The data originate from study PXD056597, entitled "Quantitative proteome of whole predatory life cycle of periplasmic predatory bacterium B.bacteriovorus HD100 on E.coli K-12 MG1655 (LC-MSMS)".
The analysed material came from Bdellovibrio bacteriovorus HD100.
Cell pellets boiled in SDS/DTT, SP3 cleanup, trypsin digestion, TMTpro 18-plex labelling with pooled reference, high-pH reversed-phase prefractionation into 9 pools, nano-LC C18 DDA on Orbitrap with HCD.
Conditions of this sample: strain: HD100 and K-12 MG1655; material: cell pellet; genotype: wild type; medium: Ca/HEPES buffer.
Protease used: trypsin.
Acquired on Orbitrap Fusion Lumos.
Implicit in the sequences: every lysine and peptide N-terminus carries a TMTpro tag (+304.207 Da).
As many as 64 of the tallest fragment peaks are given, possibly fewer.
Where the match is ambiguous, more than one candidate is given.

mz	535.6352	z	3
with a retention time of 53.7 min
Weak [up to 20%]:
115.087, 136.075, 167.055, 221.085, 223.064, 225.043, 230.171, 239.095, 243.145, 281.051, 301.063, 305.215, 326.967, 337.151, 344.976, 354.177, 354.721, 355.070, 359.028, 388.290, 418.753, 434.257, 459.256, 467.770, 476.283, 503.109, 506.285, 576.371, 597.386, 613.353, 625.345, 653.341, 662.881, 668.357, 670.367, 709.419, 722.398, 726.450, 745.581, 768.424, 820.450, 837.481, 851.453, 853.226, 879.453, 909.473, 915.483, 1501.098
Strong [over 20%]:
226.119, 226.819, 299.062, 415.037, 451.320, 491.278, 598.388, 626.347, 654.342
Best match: EGYPQQFK, 99%
Modified residues: only the fixed ones
Theoretical neutral mass: 1603.8855 Da
Precursor mass error: -1.1 ppm
Explained intensity: 52%
Protein: TonB C-terminal domain-containing protein (Bd3768, Q6MGZ7)
Organism: Bdellovibrio bacteriovorus
Order taken from the database: P4-Q5
Matched peaks: y1 = 451.320 | y2 = 598.388 | y3 = 726.450 | y5^2 = 476.283 | b1 = 434.257 | b2 = 491.278 | b3 = 654.342 | b5 = 879.453 | y3-17 = 709.419 | y4-17 = 837.481 | y5-17^2 = 467.770 | a3 = 626.347 | a5 = 851.453 | int(PQ) = 226.119 | int(PQQ) = 354.177 | immonium Y = 136.075 | cleaved tag = 305.215